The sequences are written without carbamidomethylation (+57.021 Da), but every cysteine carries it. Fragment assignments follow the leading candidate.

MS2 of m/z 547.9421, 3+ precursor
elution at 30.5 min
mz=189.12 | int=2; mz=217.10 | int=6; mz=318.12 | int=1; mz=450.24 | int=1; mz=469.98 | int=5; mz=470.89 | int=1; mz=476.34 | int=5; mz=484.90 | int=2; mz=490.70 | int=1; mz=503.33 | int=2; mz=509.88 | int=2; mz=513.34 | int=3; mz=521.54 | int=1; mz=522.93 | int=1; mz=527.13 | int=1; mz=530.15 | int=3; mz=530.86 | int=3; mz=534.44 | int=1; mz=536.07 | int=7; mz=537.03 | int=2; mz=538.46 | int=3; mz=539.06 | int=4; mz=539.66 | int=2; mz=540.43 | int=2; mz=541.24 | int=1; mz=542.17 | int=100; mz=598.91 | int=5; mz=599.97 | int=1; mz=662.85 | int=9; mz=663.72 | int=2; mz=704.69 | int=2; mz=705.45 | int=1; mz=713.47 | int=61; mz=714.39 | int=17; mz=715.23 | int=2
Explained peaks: a2 at 189.12; b2 at 217.10; p-H2O+++ at 542.17; y10++ at 598.91; y11++ at 662.85; y12++ at 713.47
Proposed peptide: SETQDITAELEHIR
Assignment confidence: fairly high, 90%
Competing matches: none
PTMs: none
Elemental formula: C68H112N20O27
Calculated mass: 1640.8006 Da
Precursor error: +2.4 ppm
Bond coverage: 3 of 13

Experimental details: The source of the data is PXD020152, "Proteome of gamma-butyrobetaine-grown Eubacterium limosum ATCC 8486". This sample is of Eubacterium limosum origin. Peptides were generated by digestion with trypsin. What were the spectra measured on? Orbitrap Fusion. MS2 resolution: low (0.5 m/z tolerance).